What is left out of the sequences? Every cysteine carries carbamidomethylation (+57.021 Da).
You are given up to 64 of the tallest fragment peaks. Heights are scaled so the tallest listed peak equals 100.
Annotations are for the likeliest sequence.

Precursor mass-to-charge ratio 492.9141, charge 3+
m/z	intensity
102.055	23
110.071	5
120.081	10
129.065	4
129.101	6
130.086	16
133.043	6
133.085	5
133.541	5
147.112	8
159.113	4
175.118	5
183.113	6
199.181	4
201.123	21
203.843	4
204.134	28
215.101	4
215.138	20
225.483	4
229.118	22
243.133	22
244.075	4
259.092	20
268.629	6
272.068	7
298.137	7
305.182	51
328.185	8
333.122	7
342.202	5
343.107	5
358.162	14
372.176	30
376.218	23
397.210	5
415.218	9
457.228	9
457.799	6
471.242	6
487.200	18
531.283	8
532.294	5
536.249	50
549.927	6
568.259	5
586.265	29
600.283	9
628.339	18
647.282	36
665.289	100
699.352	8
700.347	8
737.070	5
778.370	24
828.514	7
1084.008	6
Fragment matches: 147.112 (y1), 204.134 (y2), 305.182 (y3), 376.218 (y4), 536.249 (y5), 268.629 (y5(2+)), 665.289 (y6), 778.370 (y7), 215.101 (b2), 328.185 (b3), 457.228 (b4), 586.265 (b5), 699.352 (b6), 129.101 (y1-18), 130.086 (y1-17), 647.282 (y6-18), 568.259 (b5-18), 201.123 (int. DL-28), 215.138 (int. LE-28), 229.118 (int. DL), 243.133 (int. LE), 259.092 (int. EE), 333.122 (int. CAT), 358.162 (int. DLE), 372.176 (int. LEE), 487.200 (int. DLEE), 102.055 (immonium E), 133.043 (immonium C(cam))
Interpretation: VDLEELIECATGK (99%)
Mass error: +1.8 ppm
Taxon: Homo sapiens
Neutral mass: 1475.720 Da

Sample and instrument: The sample was obtained from Homo sapiens. Recorded for this sample: strain: K562; treatment: none (nuclear proteome); extract: nuclear extract, FASP digest; method: label-free, SAX fractionation; fraction: SAX pH 3. Digestion was done with trypsin. Tandem mass spectra were obtained by HCD.